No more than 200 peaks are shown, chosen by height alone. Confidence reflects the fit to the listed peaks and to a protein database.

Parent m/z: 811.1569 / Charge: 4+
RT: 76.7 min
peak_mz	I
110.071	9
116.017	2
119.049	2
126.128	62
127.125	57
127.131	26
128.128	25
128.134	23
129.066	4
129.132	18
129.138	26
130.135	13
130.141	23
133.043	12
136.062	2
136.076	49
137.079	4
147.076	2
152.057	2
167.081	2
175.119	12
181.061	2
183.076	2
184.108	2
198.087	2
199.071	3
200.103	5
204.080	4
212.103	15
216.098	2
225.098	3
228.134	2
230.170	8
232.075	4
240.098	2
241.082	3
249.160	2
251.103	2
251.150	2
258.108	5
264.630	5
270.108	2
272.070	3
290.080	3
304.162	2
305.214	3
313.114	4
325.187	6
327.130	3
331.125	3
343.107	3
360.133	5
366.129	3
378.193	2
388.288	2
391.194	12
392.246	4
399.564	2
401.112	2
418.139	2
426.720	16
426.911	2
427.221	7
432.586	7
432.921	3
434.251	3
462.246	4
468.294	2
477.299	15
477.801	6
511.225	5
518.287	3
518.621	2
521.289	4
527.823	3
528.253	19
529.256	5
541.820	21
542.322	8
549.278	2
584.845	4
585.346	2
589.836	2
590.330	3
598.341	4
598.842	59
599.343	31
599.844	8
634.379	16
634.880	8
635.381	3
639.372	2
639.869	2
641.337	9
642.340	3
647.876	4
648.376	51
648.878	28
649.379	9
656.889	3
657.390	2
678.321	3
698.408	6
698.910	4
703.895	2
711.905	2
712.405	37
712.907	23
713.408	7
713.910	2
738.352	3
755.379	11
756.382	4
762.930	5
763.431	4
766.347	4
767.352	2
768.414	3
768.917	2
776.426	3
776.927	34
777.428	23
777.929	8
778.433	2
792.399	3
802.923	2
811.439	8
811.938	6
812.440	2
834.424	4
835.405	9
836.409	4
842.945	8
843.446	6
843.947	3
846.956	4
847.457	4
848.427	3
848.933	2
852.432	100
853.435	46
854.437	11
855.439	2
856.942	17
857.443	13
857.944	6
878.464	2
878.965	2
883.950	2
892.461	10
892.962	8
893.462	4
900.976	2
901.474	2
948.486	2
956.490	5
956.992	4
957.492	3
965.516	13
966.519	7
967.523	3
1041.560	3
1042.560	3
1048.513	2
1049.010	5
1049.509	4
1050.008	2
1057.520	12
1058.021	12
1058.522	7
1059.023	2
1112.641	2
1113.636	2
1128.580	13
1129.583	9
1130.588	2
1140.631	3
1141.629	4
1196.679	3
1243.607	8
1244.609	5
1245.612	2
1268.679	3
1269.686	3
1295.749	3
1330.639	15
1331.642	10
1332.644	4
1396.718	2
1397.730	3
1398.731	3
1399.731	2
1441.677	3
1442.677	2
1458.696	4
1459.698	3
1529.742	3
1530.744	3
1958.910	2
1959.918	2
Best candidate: [TMTpro]-SEK[TMTpro]ENVQEC[Carbamidomethyl]AQSDYLPNIHSER (almost certain, 99%)
Mods: a TMTpro tag on the N-terminus, a TMTpro tag on K3 and carbamidomethylation on C9
Molecular formula: C124[13C]14H219N35[15N]4O48S
Theoretical neutral mass: 3240.5966 Da
Backbone bonds with an ion: 21 of 21
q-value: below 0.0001
Species: Homo sapiens
Peak assignments:
* 110.071 = imm. H
* 126.128 = reporter
* 127.125 = reporter
* 127.131 = reporter
* 128.128 = reporter
* 128.134 = reporter
* 129.132 = reporter
* 129.138 = reporter
* 130.135 = reporter
* 130.141 = reporter
* 133.043 = imm. C(cam)
* 136.076 = imm. Y
* 137.079 = imm. Y isotope
* 175.119 = y1
* 184.108 = internal-PN-CO
* 198.087 = internal-QS-H2O
* 200.103 = internal-AQ
* 204.080 = internal-C[Carbamidomethyl]A-CO
* 212.103 = internal-PN
* 216.098 = internal-QS
* 225.098 = internal-HS
* 228.134 = internal-VQ
* 232.075 = internal-C[Carbamidomethyl]A
* 240.098 = internal-QE-H2O
* 251.150 = internal-IH
* 258.108 = internal-QE
* 264.630 = y4^2
* 272.070 = internal-EC[Carbamidomethyl]-H2O
* 290.080 = internal-EC[Carbamidomethyl]
* 304.162 = y2
* 305.214 = intact tag
* 313.114 = internal-QSD-H2O
* 325.187 = internal-LPN
* 331.125 = internal-QSD
* 360.133 = internal-C[Carbamidomethyl]AQ
* 366.129 = internal-SDY
* 378.193 = y6^2
* 391.194 = y3
* 392.246 = b1
* 418.139 = internal-QEC[Carbamidomethyl]
* 426.720 = y7^2
* 427.221 = y7^2 isotope
* 462.246 = internal-PNIH
* 468.294 = b3-H2O^2
* 477.299 = b3^2
* 477.801 = b3^2 isotope
* 511.225 = y4-NH3
* 521.289 = b2
* 528.253 = y4
* 529.256 = y4 isotope
* 541.820 = b4^2
* 542.322 = b4^2 isotope
* 549.278 = internal-PNIHS
* 589.836 = b5-H2O^2
* 590.330 = b5-NH3^2
* 598.842 = b5^2
* 599.343 = b5^2 isotope
* 599.844 = b5^2 2nd isotope
* 639.372 = b6-H2O^2
* 639.869 = b6-H2O^2 isotope
* 641.337 = y5
* 642.340 = y5 isotope
* 648.376 = b6^2
* 648.878 = b6^2 isotope
* 649.379 = b6^2 2nd isotope
* 678.321 = internal-PNIHSE
* 703.895 = b7-NH3^2
* 712.405 = b7^2
* 712.907 = b7^2 isotope
* 713.408 = b7^2 2nd isotope
* 713.910 = b7^2 3rd isotope
* 738.352 = y6-NH3
* 755.379 = y6
* 756.382 = y6 isotope
* 768.414 = b8-NH3^2
* 768.917 = b8-NH3^2 isotope
* 776.927 = b8^2
* 777.428 = b8^2 isotope
* 777.929 = b8^2 2nd isotope
* 778.433 = b8^2 3rd isotope
* 834.424 = y7-H2O
* 835.405 = y7-NH3
* 836.409 = y7-NH3 isotope
* 848.427 = b9-NH3^2
* 848.933 = b9-NH3^2 isotope
* 852.432 = y7
* 853.435 = y7 isotope
* 854.437 = y7 2nd isotope
* 855.439 = y7 3rd isotope
* 856.942 = b9^2
* 857.443 = b9^2 isotope
* 857.944 = b9^2 2nd isotope
* 883.950 = b10-NH3^2
* 892.461 = b10^2
* 892.962 = b10^2 isotope
* 893.462 = b10^2 2nd isotope
* 948.486 = y8-NH3
* 956.490 = b11^2
* 956.992 = b11^2 isotope
* 957.492 = b11^2 2nd isotope
* 965.516 = y8
* 966.519 = y8 isotope
* 967.523 = y8 2nd isotope
* 1048.513 = b13-H2O^2
* 1049.010 = b13-NH3^2
* 1049.509 = b13-NH3^2 isotope
* 1050.008 = b13-NH3^2 2nd isotope
* 1057.520 = b13^2
* 1058.021 = b13^2 isotope
* 1058.522 = b13^2 2nd isotope
* 1059.023 = b13^2 3rd isotope
* 1128.580 = y9
* 1129.583 = y9 isotope
* 1130.588 = y9 2nd isotope
* 1196.679 = b5
* 1243.607 = y10
* 1244.609 = y10 isotope
* 1245.612 = y10 2nd isotope
* 1295.749 = b6
* 1330.639 = y11
* 1331.642 = y11 isotope
* 1332.644 = y11 2nd isotope
* 1441.677 = y12-NH3
* 1442.677 = y12-NH3 isotope
* 1458.696 = y12
* 1459.698 = y12 isotope
* 1529.742 = y13
* 1530.744 = y13 isotope

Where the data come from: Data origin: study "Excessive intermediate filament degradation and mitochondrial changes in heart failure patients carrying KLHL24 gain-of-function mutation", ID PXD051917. The sample was obtained from Homo sapiens. Proteins were proteolysed with trypsin. Mass spectrometer: Orbitrap Exploris 480. Fragmentation method: HCD.